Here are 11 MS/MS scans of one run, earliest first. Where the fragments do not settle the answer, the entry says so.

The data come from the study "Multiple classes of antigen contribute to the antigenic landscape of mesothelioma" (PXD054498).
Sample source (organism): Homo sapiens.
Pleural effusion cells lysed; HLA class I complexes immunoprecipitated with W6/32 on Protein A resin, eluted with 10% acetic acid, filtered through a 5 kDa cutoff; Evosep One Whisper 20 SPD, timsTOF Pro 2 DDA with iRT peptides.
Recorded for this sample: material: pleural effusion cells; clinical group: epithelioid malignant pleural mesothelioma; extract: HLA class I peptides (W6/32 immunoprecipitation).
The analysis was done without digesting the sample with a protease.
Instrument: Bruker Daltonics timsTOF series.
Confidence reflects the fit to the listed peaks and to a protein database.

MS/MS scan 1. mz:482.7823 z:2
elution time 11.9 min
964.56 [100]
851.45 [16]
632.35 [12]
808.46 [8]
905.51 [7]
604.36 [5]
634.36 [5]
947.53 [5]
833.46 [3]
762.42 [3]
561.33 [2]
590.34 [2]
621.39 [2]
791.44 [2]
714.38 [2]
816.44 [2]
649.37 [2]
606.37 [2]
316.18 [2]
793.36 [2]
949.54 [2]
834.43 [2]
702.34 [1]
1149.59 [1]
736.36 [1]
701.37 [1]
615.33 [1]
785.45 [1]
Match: not identified

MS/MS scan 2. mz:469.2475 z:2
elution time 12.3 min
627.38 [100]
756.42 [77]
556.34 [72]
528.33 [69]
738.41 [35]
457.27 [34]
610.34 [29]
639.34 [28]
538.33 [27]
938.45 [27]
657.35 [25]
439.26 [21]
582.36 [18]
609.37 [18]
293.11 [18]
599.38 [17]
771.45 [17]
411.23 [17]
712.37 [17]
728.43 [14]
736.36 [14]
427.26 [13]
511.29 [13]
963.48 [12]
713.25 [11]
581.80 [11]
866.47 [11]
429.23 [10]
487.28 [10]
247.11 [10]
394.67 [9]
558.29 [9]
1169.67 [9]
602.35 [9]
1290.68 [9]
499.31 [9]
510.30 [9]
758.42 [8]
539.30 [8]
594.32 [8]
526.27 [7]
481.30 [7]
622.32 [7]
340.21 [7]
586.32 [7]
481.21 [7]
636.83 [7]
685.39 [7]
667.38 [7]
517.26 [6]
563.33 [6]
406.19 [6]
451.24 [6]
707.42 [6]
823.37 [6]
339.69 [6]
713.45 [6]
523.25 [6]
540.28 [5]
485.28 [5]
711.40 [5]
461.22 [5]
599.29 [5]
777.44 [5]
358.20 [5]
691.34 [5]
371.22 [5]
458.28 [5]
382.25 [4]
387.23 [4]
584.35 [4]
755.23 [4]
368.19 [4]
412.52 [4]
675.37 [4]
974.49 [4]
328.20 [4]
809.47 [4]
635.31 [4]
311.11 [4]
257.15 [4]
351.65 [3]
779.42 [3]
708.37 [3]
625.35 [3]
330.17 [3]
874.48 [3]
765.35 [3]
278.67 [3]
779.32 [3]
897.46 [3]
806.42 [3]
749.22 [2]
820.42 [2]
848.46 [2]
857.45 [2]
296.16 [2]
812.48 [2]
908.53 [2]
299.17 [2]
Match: AGKTVVAEY
Conf.: almost certain, 98%
Close rivals: none in contention
PTMs: none; Elemental formula: C42H68N10O14; Theoretical neutral mass: 936.4916 Da; Intensity explained: 44%; Backbone bonds with an ion: 8 of 8
Fragment matches: 257.15 -> b_3, 278.67 -> b_6(2+), 293.11 -> y_2-18, 311.11 -> y_2, 340.21 -> b_4-18, 358.20 -> b_4, 371.22 -> internal TVVA, 439.26 -> b_5-18, 457.27 -> b_5, 458.28 -> b_5 isotope, 481.21 -> y_4, 538.33 -> b_6-18, 539.30 -> b_6-17, 556.34 -> b_6, 599.38 -> a_7, 609.37 -> b_7-18, 610.34 -> b_7-17, 627.38 -> b_7, 738.41 -> b_8-18, 756.42 -> b_8, 809.47 -> y_7, 848.46 -> y_8-18, 866.47 -> y_8

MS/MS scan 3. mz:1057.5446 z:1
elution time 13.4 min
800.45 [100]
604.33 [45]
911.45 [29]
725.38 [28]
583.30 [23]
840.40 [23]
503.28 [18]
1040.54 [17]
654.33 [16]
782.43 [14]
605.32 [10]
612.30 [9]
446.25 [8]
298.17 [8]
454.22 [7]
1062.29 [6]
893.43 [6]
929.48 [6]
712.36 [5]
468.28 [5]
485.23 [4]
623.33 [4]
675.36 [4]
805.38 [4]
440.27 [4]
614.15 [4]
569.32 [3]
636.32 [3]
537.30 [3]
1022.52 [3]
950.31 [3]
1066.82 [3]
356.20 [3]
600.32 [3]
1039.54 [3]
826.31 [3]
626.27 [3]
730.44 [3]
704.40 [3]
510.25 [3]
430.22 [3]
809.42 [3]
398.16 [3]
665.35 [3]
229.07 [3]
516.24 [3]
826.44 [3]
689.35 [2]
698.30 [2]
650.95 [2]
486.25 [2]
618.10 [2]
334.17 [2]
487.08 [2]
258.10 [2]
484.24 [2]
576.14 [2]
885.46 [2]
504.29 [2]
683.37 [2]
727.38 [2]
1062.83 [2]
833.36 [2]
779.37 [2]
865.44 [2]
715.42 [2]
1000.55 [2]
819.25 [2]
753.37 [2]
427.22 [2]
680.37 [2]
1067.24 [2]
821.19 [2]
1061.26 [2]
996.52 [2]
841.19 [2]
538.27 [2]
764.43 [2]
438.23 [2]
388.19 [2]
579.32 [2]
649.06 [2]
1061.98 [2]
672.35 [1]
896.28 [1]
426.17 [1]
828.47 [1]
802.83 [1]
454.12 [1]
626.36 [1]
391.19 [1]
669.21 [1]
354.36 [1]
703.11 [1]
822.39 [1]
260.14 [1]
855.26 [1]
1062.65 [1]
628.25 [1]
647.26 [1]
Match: GAEVPTGTNVL
Conf.: more likely than not, 80%
Close rivals: something else - less likely, 20%
Fragment matches: 258.10 -> b_3, 298.17 -> internal VPT, 427.22 -> internal EVPT, 446.25 -> y_4, 454.22 -> b_5, 486.25 -> y_5-17, 503.28 -> y_5, 504.29 -> y_5 isotope, 604.33 -> y_6, 605.32 -> y_6 isotope, 612.30 -> b_7, 683.37 -> y_7-18, 782.43 -> y_8-18, 800.45 -> y_8, 911.45 -> y_9-18, 929.48 -> y_9, 1000.55 -> y_10, 1039.54 -> prec-18, 1040.54 -> prec-17

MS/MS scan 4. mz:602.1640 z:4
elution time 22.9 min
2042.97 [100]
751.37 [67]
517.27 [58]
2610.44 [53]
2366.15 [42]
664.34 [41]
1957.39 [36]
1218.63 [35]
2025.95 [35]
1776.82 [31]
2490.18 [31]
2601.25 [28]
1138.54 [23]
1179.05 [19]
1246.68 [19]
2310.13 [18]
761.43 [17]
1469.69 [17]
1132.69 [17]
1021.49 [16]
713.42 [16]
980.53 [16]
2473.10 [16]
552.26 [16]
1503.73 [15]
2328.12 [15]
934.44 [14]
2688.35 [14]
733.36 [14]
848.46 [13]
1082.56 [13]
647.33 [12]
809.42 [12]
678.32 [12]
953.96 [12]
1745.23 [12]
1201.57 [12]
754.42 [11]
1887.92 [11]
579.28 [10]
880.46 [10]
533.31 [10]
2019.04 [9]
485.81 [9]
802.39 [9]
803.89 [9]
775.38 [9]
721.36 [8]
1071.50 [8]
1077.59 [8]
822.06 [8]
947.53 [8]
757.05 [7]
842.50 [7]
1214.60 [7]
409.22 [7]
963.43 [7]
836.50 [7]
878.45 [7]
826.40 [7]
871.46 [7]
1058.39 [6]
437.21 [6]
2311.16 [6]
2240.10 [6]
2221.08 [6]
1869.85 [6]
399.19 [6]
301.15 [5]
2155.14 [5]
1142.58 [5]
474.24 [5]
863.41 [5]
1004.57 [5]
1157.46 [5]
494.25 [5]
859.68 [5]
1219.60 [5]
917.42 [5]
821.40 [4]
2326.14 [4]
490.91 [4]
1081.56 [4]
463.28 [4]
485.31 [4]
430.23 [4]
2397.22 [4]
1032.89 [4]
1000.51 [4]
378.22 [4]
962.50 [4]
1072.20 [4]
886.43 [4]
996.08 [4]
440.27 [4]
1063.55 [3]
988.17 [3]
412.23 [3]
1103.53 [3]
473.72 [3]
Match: none found

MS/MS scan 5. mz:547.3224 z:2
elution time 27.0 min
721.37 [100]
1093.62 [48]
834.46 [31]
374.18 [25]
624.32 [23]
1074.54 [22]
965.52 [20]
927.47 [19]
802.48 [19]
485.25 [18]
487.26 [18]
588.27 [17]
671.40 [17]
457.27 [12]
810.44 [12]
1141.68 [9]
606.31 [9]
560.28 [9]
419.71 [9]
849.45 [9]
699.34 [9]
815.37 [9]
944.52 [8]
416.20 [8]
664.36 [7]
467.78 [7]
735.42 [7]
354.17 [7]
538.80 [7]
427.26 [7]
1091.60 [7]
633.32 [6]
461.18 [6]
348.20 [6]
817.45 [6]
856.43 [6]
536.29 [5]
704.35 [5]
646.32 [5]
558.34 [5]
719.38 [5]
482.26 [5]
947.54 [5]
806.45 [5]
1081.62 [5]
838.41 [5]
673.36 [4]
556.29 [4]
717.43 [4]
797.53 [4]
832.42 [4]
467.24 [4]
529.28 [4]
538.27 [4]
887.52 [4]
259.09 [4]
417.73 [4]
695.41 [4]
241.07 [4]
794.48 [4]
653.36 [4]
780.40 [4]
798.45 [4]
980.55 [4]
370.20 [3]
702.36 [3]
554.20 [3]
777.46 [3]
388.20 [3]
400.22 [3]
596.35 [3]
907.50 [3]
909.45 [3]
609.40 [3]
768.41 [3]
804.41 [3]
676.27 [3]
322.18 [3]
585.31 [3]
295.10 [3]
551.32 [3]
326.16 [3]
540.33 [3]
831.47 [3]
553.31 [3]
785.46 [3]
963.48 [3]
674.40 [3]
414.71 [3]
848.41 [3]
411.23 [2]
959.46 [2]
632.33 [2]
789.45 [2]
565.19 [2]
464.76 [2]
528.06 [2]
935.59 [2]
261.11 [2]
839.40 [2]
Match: none found
A peptide near this m/z would explain some peaks: EELPHIHAF, 2+, precursor 546.77. Ions: 259.09 -> b_2, 374.18 -> y_3, 624.32 -> y_5, 719.38 -> b_6, 721.37 -> y_6, 834.46 -> y_7, 856.43 -> b_7, 927.47 -> b_8

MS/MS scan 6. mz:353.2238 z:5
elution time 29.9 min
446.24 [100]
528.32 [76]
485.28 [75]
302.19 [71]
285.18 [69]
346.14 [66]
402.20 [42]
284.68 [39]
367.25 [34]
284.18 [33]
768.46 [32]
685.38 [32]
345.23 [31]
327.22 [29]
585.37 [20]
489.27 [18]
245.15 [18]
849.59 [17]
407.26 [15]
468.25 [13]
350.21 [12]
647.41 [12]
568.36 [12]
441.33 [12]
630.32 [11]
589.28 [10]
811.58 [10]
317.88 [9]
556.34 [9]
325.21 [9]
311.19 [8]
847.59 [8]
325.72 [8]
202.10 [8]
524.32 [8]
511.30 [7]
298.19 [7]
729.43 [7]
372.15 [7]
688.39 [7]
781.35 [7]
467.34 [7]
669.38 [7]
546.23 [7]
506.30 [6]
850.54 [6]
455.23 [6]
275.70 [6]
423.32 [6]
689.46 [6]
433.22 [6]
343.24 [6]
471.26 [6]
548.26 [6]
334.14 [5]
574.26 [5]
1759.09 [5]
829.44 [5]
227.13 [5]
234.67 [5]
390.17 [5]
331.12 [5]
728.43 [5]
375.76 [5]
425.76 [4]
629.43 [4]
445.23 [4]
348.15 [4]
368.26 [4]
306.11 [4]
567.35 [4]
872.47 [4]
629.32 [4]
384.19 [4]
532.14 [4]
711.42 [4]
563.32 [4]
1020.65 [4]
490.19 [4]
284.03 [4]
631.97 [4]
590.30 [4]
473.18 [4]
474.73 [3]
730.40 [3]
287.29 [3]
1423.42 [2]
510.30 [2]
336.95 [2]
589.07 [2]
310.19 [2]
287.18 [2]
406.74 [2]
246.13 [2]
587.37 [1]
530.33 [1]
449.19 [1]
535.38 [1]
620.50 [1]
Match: unassigned

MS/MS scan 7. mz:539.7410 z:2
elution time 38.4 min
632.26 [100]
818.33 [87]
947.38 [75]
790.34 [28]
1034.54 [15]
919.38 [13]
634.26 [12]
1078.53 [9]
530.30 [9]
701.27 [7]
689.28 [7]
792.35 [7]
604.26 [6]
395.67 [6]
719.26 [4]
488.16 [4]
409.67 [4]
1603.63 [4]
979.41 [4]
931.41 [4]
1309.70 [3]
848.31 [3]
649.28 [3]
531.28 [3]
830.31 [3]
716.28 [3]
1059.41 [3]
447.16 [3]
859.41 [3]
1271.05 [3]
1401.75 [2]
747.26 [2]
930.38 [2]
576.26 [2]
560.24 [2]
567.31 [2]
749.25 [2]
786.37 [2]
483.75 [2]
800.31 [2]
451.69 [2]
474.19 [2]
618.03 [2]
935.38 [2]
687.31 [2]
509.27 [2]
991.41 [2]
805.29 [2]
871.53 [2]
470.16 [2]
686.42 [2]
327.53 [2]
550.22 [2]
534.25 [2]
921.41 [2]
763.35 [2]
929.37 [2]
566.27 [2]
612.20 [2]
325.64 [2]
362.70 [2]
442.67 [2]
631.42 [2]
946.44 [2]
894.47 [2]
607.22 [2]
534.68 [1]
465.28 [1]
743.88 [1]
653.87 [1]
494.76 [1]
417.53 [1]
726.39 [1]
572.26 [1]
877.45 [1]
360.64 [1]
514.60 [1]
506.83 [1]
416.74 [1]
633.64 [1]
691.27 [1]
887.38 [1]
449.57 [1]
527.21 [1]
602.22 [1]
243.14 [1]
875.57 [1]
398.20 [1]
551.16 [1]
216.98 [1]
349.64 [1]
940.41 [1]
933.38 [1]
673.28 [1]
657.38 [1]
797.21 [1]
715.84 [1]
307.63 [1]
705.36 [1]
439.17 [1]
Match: not identified

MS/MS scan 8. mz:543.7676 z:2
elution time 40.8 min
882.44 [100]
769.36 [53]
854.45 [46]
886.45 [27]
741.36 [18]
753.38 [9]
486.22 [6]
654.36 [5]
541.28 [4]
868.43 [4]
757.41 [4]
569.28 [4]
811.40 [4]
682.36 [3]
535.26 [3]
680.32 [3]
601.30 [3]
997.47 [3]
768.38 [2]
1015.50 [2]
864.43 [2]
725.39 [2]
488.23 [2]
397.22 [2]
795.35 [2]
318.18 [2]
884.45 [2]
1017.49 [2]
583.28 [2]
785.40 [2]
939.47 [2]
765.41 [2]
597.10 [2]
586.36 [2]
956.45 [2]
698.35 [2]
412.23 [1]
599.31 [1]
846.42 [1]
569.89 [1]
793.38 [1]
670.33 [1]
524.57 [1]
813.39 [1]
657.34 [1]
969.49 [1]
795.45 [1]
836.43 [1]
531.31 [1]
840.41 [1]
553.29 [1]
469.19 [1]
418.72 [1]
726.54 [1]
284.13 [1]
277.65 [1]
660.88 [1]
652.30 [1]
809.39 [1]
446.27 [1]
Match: AEERPWLW
Conf.: almost certain, 99%
Close rivals: none in contention
PTMs: none; Elemental formula: C52H71N13O13; Theoretical neutral mass: 1085.5294 Da; Intensity explained: 78%; Backbone bonds with an ion: 7 of 7
Fragment matches: 318.18 -> y_2, 397.22 -> internal PWL, 469.19 -> b_4-17, 486.22 -> b_4, 535.26 -> prec-17(2+), 569.28 -> internal ERPW, 583.28 -> b_5, 601.30 -> y_4, 741.36 -> a_6, 757.41 -> y_5, 769.36 -> b_6, 854.45 -> a_7, 864.43 -> b_7-18, 868.43 -> y_6-18, 882.44 -> b_7, 886.45 -> y_6, 997.47 -> y_7-18, 1015.50 -> y_7

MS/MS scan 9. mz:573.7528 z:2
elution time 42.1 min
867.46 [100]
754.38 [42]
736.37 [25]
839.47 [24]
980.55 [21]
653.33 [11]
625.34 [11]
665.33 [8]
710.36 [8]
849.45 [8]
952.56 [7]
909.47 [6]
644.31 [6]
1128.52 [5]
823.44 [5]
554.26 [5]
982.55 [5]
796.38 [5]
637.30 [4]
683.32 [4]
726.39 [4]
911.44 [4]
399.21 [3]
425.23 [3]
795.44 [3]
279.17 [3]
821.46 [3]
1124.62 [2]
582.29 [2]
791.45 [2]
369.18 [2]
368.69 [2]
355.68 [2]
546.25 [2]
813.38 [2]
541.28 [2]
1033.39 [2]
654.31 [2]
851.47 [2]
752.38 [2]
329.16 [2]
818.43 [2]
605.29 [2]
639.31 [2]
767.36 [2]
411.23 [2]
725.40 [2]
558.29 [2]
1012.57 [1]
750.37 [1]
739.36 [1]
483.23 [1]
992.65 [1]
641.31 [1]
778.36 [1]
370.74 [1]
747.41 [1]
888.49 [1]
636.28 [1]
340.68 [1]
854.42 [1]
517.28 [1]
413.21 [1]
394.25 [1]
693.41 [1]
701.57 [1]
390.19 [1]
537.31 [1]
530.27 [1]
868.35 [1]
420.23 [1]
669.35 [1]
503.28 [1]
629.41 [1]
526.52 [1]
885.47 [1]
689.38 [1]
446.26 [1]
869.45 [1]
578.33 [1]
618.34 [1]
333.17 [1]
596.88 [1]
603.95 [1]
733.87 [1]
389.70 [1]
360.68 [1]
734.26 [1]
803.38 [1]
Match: unidentified

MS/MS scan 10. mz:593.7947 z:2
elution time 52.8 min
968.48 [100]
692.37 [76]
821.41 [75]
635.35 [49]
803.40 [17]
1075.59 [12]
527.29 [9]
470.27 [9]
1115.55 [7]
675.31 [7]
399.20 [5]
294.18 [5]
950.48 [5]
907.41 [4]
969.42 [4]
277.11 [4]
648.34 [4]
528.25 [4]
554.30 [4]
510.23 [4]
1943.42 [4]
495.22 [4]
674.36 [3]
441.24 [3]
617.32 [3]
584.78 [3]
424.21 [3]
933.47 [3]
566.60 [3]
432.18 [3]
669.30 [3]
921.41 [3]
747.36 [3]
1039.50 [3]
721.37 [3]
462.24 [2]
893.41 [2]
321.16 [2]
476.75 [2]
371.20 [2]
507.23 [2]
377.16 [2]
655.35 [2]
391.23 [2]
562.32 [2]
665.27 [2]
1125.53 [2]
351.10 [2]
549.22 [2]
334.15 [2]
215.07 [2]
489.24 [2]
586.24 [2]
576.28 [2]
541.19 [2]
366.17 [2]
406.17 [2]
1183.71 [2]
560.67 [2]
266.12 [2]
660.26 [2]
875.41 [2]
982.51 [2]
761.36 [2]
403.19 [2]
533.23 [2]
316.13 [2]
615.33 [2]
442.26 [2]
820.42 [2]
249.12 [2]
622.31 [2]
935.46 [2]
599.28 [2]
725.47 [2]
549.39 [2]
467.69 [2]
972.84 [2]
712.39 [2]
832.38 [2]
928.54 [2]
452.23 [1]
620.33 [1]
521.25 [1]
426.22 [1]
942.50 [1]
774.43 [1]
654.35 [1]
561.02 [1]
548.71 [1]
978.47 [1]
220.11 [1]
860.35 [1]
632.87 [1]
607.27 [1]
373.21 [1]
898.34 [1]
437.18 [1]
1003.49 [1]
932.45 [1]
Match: AFFEGPPFKF
Conf.: almost certain, 99%
Close rivals: none in contention
PTMs: none; Elemental formula: C62H79N11O13; Theoretical neutral mass: 1185.5859 Da; Intensity explained: 66%; Backbone bonds with an ion: 7 of 9
Fragment matches: 249.12 -> internal FE-28, 277.11 -> internal FE, 294.18 -> y_2, 366.17 -> b_3, 399.20 -> internal GPPF, 441.24 -> y_3, 470.27 -> internal PPFK, 495.22 -> b_4, 584.78 -> prec-18(2+), 635.35 -> y_5, 692.37 -> y_6, 803.40 -> y_7-18, 821.41 -> y_7, 875.41 -> b_8-18, 893.41 -> b_8, 950.48 -> y_8-18, 968.48 -> y_8, 1003.49 -> b_9-18, 1115.55 -> y_9

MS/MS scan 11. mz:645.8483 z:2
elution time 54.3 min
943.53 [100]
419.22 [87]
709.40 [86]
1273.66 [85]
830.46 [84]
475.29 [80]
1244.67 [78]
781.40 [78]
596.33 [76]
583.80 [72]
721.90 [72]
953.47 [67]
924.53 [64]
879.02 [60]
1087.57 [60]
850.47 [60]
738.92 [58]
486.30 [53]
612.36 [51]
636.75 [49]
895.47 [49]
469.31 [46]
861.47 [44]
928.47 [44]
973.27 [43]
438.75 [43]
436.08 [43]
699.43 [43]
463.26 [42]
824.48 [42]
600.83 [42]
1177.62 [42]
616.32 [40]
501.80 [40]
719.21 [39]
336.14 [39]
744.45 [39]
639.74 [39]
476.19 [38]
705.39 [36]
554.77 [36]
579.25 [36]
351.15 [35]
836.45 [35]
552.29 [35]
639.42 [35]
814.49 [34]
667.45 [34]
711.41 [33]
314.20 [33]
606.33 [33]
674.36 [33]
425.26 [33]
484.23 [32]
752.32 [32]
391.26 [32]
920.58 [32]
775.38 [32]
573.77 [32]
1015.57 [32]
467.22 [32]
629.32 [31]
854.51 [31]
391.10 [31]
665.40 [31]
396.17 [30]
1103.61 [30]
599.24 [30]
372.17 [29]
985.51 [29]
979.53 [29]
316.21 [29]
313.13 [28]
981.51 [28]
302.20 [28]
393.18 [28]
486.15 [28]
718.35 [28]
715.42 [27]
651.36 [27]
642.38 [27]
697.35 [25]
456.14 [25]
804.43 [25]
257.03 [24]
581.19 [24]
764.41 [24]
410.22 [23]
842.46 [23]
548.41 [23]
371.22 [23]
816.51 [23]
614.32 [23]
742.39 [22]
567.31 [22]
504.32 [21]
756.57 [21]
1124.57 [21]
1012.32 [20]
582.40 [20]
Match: no peptide assigned